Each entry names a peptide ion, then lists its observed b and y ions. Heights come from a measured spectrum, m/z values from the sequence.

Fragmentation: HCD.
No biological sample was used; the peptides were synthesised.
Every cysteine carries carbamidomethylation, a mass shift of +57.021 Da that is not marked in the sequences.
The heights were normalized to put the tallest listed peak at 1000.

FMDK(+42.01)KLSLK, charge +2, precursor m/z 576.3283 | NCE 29
peak_mz 147.113, int 1000, ion y1
peak_mz 260.197, int 370, ion y2
peak_mz 347.229, int 430, ion y3
peak_mz 446.733, int 70, ion b7^2+
peak_mz 460.313, int 210, ion y4
peak_mz 503.276, int 40, ion b8^2+
peak_mz 564.249, int 390, ion b4
peak_mz 588.408, int 570, ion y5
peak_mz 692.344, int 130, ion b5
peak_mz 805.428, int 340, ion b6
peak_mz 892.460, int 450, ion b7
peak_mz 1005.544, int 470, ion b8

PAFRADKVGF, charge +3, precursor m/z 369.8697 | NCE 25
peak_mz 166.086, int 70, ion y1
peak_mz 169.097, int 30, ion b2
peak_mz 223.108, int 90, ion y2
peak_mz 393.716, int 50, ion b7^2+
peak_mz 396.722, int 20, ion y7^2+
peak_mz 443.251, int 50, ion b8^2+
peak_mz 470.256, int 250, ion y8^2+
peak_mz 471.761, int 40, ion b9^2+
peak_mz 472.267, int 20, ion b4
peak_mz 505.775, int 1000, ion y9^2+
peak_mz 658.331, int 10, ion b6
peak_mz 786.426, int 30, ion b7

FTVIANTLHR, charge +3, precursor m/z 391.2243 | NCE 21
peak_mz 156.593, int 10, ion y2^2+
peak_mz 175.119, int 80, ion y1
peak_mz 213.135, int 10, ion y3^2+
peak_mz 249.123, int 380, ion b2
peak_mz 263.658, int 20, ion y4^2+
peak_mz 312.178, int 210, ion y2
peak_mz 320.680, int 70, ion y5^2+
peak_mz 348.192, int 30, ion b3
peak_mz 356.198, int 350, ion y6^2+
peak_mz 412.741, int 760, ion y7^2+
peak_mz 425.262, int 110, ion y3
peak_mz 461.276, int 20, ion b4
peak_mz 462.275, int 1000, ion y8^2+
peak_mz 499.277, int 10, ion b9^2+
peak_mz 512.799, int 480, ion y9^2+
peak_mz 526.310, int 120, ion y4
peak_mz 532.313, int 10, ion b5
peak_mz 640.353, int 230, ion y5
peak_mz 711.390, int 670, ion y6
peak_mz 747.404, int 10, ion b7
peak_mz 824.474, int 200, ion y7

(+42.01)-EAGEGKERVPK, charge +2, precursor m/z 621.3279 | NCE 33
peak_mz 147.113, int 100, ion y1
peak_mz 243.098, int 390, ion b2
peak_mz 244.166, int 770, ion y2
peak_mz 300.119, int 320, ion b3
peak_mz 343.234, int 50, ion y3
peak_mz 378.740, int 30, ion y6^2+
peak_mz 407.251, int 330, ion y7^2+
peak_mz 429.162, int 40, ion b4
peak_mz 450.215, int 240, ion b8^2+
peak_mz 471.772, int 150, ion y8^2+
peak_mz 499.335, int 190, ion y4
peak_mz 499.749, int 70, ion b9^2+
peak_mz 500.283, int 410, ion y9^2+
peak_mz 535.801, int 1000, ion y10^2+
peak_mz 548.275, int 40, ion b10^2+
peak_mz 628.378, int 300, ion y5
peak_mz 743.321, int 30, ion b7
peak_mz 756.473, int 100, ion y6
peak_mz 813.494, int 520, ion y7
peak_mz 899.422, int 150, ion b8
peak_mz 942.537, int 120, ion y8
peak_mz 998.490, int 190, ion b9
peak_mz 999.558, int 230, ion y9
peak_mz 1070.595, int 130, ion y10

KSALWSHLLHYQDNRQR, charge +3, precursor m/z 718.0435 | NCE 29
peak_mz 175.119, int 500, ion y1
peak_mz 287.171, int 500, ion b3
peak_mz 400.255, int 250, ion b4
peak_mz 558.768, int 250, ion y8^2+
peak_mz 573.322, int 250, ion y4
peak_mz 586.335, int 125, ion b5
peak_mz 615.310, int 250, ion y9^2+
peak_mz 671.852, int 250, ion y10^2+
peak_mz 740.382, int 375, ion y11^2+
peak_mz 783.898, int 1000, ion y12^2+
peak_mz 876.938, int 1000, ion y13^2+
peak_mz 933.480, int 375, ion y14^2+
peak_mz 968.998, int 375, ion y15^2+
peak_mz 1012.514, int 625, ion y16^2+

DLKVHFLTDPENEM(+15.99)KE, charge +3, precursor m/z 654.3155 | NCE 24
peak_mz 229.118, int 133, ion b2
peak_mz 276.155, int 67, ion y2
peak_mz 370.708, int 133, ion b6^2+
peak_mz 423.191, int 67, ion y3
peak_mz 427.250, int 200, ion b7^2+
peak_mz 446.689, int 600, ion y7^2+
peak_mz 477.774, int 200, ion b8^2+
peak_mz 504.203, int 67, ion y8^2+
peak_mz 535.287, int 1000, ion b9^2+
peak_mz 593.341, int 200, ion b5
peak_mz 648.335, int 733, ion b11^2+
peak_mz 666.276, int 133, ion y5
peak_mz 740.409, int 133, ion b6
peak_mz 866.914, int 67, ion y14^2+
peak_mz 892.372, int 467, ion y7
peak_mz 1007.399, int 133, ion y8
peak_mz 1069.568, int 200, ion b9
peak_mz 1108.446, int 133, ion y9

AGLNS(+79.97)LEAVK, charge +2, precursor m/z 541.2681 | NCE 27
peak_mz 129.066, int 150, ion b2
peak_mz 147.113, int 840, ion y1
peak_mz 242.150, int 350, ion b3
peak_mz 246.181, int 300, ion y2
peak_mz 317.218, int 550, ion y3
peak_mz 356.193, int 160, ion b4
peak_mz 420.697, int 210, ion y7^2+
peak_mz 446.261, int 450, ion y4
peak_mz 477.239, int 700, ion y8^2+
peak_mz 505.750, int 380, ion y9^2+
peak_mz 559.345, int 300, ion y5
peak_mz 726.343, int 470, ion y6
peak_mz 765.318, int 40, ion b7
peak_mz 836.355, int 70, ion b8
peak_mz 840.386, int 1000, ion y7
peak_mz 935.423, int 70, ion b9
peak_mz 953.470, int 150, ion y8
peak_mz 1010.492, int 170, ion y9

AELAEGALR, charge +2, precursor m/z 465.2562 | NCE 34
peak_mz 175.119, int 210, ion y1
peak_mz 201.087, int 830, ion b2
peak_mz 288.203, int 30, ion y2
peak_mz 314.171, int 170, ion b3
peak_mz 359.240, int 30, ion y3
peak_mz 385.208, int 20, ion b4
peak_mz 416.262, int 510, ion y4
peak_mz 545.304, int 620, ion y5
peak_mz 616.341, int 1000, ion y6
peak_mz 729.425, int 810, ion y7
peak_mz 858.468, int 30, ion y8

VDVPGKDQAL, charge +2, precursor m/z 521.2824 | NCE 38
peak_mz 132.102, int 140, ion y1
peak_mz 203.139, int 50, ion y2
peak_mz 215.103, int 980, ion b2
peak_mz 314.171, int 60, ion b3
peak_mz 331.198, int 30, ion y3
peak_mz 356.187, int 30, ion b7^2+
peak_mz 364.701, int 330, ion y7^2+
peak_mz 446.225, int 10, ion y4
peak_mz 574.320, int 110, ion y5
peak_mz 631.341, int 210, ion y6
peak_mz 711.367, int 80, ion b7
peak_mz 728.394, int 1000, ion y7
peak_mz 827.462, int 50, ion y8

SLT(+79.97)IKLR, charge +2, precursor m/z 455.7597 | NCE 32
peak_mz 175.119, int 310, ion y1
peak_mz 201.123, int 260, ion b2
peak_mz 265.195, int 40, ion y4^2+
peak_mz 288.203, int 260, ion y2
peak_mz 355.702, int 30, ion y5^2+
peak_mz 382.137, int 110, ion b3
peak_mz 416.298, int 1000, ion y3
peak_mz 529.382, int 890, ion y4
peak_mz 710.396, int 60, ion y5

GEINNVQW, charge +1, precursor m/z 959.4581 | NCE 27
peak_mz 187.071, int 60, ion b2
peak_mz 300.155, int 110, ion b3
peak_mz 333.156, int 430, ion y2
peak_mz 414.198, int 140, ion b4
peak_mz 432.224, int 60, ion y3
peak_mz 528.241, int 270, ion b5
peak_mz 546.267, int 70, ion y4
peak_mz 627.310, int 1000, ion b6
peak_mz 755.368, int 210, ion b7
peak_mz 773.394, int 30, ion y6

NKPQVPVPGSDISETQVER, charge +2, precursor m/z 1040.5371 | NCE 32
peak_mz 175.119, int 30, ion y1
peak_mz 243.145, int 40, ion b2
peak_mz 468.257, int 20, ion b4
peak_mz 567.325, int 200, ion b5
peak_mz 632.336, int 20, ion y5
peak_mz 659.318, int 110, ion y12^2+
peak_mz 761.379, int 20, ion y6
peak_mz 763.446, int 60, ion b7
peak_mz 806.912, int 30, ion y15^2+
peak_mz 848.411, int 30, ion y7
peak_mz 919.468, int 190, ion y17^2+
peak_mz 961.495, int 90, ion y8
peak_mz 983.516, int 40, ion y18^2+
peak_mz 1076.522, int 20, ion y9
peak_mz 1220.575, int 40, ion y11
peak_mz 1317.628, int 460, ion y12
peak_mz 1416.697, int 20, ion y13
peak_mz 1513.749, int 1000, ion y14
peak_mz 1612.818, int 90, ion y15
peak_mz 1837.929, int 80, ion y17

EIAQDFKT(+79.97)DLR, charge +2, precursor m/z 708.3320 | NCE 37
peak_mz 175.119, int 180, ion y1
peak_mz 243.134, int 130, ion b2
peak_mz 288.203, int 1000, ion y2
peak_mz 403.230, int 100, ion y3
peak_mz 430.207, int 40, ion y6^2+
peak_mz 974.434, int 40, ion y7